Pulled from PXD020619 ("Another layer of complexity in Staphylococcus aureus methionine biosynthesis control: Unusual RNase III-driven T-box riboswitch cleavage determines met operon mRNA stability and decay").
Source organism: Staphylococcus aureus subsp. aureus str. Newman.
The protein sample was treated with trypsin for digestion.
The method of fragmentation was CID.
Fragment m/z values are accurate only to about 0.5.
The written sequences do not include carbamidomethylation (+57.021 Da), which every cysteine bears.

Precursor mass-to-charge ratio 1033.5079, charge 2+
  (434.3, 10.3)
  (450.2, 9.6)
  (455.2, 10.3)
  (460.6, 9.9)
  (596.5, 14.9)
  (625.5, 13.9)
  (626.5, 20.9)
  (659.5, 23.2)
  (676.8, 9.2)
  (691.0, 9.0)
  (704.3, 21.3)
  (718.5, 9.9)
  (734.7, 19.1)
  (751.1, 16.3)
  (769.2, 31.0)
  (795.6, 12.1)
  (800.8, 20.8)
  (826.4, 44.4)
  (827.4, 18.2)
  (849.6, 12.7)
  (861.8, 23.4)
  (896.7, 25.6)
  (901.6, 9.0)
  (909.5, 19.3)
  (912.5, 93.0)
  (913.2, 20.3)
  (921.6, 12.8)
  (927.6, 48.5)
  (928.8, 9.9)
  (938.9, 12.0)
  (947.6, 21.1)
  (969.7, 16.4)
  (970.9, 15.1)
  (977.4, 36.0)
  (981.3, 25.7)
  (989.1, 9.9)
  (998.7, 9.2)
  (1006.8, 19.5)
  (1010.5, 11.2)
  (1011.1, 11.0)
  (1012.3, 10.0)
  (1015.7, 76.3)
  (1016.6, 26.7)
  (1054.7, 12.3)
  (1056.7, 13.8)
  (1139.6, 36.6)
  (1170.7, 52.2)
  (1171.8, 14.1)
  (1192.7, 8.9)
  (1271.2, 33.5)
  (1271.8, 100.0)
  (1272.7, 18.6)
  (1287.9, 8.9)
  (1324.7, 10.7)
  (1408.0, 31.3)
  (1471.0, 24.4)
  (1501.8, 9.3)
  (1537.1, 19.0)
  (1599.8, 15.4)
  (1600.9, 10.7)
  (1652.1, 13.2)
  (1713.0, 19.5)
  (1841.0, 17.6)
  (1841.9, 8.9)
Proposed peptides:
1. IETADEK[+8.0142]TNETTEEIQAK[+8.0142] [99%]
Modifications: a heavy SILAC label on K7 and a heavy SILAC label on K18 | Chemical formula: C72[13C]12H140N18[15N]4O37 | Error: -1.0 ppm | Matched intensity: 55% | Cleavages seen: 13 of 17 | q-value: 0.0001 | Measured neutral mass: 2065.001 Da
Assigned peaks:
596.5,y5
659.5,b6
769.2,y13²⁺
795.6,b7
826.4,y7 or y14²⁺
896.7,b8
912.5,y16²⁺
927.6,y8
928.8,y8 iso1
977.4,y17²⁺
1010.5,b9
1056.7,y9
1139.6,b10
1170.7,y10
1171.8,y10 iso1
1271.8,y11
1272.7,y11 iso1
1324.7,b12-NH3
1408.0,y12
1471.0,b13
1537.1,y13
1599.8,b14
1600.9,b14 iso1
1652.1,y14
1713.0,b15
1841.0,b16
1841.9,b16 iso1